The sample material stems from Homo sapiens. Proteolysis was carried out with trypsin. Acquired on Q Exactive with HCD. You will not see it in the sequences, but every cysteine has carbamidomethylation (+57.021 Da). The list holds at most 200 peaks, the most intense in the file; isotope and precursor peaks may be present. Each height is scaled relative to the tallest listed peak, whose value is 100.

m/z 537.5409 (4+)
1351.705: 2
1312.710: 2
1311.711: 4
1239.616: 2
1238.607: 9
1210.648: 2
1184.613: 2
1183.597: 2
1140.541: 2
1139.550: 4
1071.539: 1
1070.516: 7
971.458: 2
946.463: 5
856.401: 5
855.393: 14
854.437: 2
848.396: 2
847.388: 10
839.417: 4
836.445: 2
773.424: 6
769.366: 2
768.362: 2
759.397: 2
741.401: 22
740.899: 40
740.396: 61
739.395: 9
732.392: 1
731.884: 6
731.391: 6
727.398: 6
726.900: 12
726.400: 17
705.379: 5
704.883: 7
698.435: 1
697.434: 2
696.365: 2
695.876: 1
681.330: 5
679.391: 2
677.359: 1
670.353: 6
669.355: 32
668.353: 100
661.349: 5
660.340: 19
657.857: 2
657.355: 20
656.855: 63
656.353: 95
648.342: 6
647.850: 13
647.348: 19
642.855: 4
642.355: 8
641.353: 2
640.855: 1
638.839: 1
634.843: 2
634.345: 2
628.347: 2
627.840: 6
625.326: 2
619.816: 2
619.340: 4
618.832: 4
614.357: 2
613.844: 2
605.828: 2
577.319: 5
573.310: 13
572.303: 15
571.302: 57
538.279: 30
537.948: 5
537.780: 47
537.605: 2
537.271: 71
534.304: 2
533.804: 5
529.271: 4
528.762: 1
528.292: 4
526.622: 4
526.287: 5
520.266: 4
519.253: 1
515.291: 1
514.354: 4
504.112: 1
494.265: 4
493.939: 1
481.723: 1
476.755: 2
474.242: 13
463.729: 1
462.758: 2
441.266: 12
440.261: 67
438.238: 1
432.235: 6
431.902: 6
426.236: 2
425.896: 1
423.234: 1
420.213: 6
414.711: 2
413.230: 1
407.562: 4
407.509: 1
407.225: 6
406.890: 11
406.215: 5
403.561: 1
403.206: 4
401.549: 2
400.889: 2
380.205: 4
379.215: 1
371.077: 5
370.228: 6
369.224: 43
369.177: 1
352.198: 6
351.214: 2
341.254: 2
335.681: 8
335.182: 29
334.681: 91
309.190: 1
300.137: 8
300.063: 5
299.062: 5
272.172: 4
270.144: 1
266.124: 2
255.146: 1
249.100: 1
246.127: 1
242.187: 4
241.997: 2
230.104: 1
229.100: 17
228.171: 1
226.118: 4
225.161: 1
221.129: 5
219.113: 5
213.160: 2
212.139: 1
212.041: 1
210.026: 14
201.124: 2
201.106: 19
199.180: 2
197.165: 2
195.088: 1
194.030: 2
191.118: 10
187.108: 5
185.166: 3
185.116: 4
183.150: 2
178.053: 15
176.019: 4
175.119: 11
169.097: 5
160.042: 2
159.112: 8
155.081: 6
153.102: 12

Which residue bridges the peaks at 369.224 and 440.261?
Gap 71.037: alanine (A), residue mass 71.037.

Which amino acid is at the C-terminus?
R (arginine).

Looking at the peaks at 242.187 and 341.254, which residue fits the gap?
The gap is 99.067, which matches valine (V), residue mass 99.068.

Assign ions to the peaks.
| m/z | ion |
|---|---|
| 175.119 | y1 +R |
| 272.172 | y2 +P |
| 369.224 | y3 +P |
| 185.116 | y3^2 |
| 440.261 | y4 +A |
| 571.302 | y5 +M |
| 668.353 | y6 +P |
| 334.681 | y6^2 |
| 739.395 | y7 +A |
| 836.445 | y8 +P |
| 242.187 | b2 +KI |
| 341.254 | b3 +V |
| 697.434 | b6 +AER |
| 533.804 | b10^2 |
| 577.319 | b11^2 +S |
| 627.840 | b12^2 +T |
| 1311.711 | b13 +G |
| 656.353 | b13^2 |
| 704.883 | b14^2 +P |
| 740.396 | b15^2 +A |
| 493.939 | b15^3 |
| 526.287 | b16^3 +P |
| 255.146 | y2-NH3 |
| 351.214 | y3-H2O |
| 352.198 | y3-NH3 |
| 423.234 | y4-NH3 |
| 225.161 | b2-NH3 |
| 618.832 | b12-H2O^2 |
| 647.348 | b13-H2O^2 |
| 695.876 | b14-H2O^2 |
| 696.365 | b14-NH3^2 |
| 731.391 | b15-H2O^2 |
| 731.884 | b15-NH3^2 |
| 155.081 | internal-PG |
| 169.097 | internal-PA |
| 185.166 | internal-IV-CO |
| 201.106 | internal-PM-CO |
| 213.160 | internal-IV |
| 226.118 | internal-GPA |
| 229.100 | internal-PM |
| 300.137 | internal-APM |
| 230.104 | internal-PM isotope |
| 335.182 | y6^2 isotope |
| 335.681 | y6^2 2nd isotope |
| 370.228 | y3 isotope |
| 441.266 | y4 isotope |
| 526.622 | b16^3 isotope |
| 534.304 | b10^2 isotope |
| 572.303 | y5 isotope |
| 619.340 | b12-H2O^2 isotope |
| 628.347 | b12^2 isotope |
| 647.850 | b13-H2O^2 isotope |
| 656.855 | b13^2 isotope |
| 657.355 | b13^2 2nd isotope |
| 657.857 | b13^2 3rd isotope |
| 669.355 | y6 isotope |
| 670.353 | y6 2nd isotope |
| 698.435 | b6 isotope |
| 705.379 | b14^2 isotope |
| 732.392 | b15-NH3^2 isotope |
| 740.899 | b15^2 isotope |
| 741.401 | b15^2 2nd isotope |
| 1312.710 | b13 isotope |

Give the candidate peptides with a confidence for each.
KIVAERPGTNSTGPAPMAPPR (prob. 0.99)

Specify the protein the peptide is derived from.
Transcription intermediary factor 1-beta (TRIM28, Q13263), residues 407 to 427.

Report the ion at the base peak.
m/z 668.353: y6, the last 6 residues (PMAPPR), charge 1+.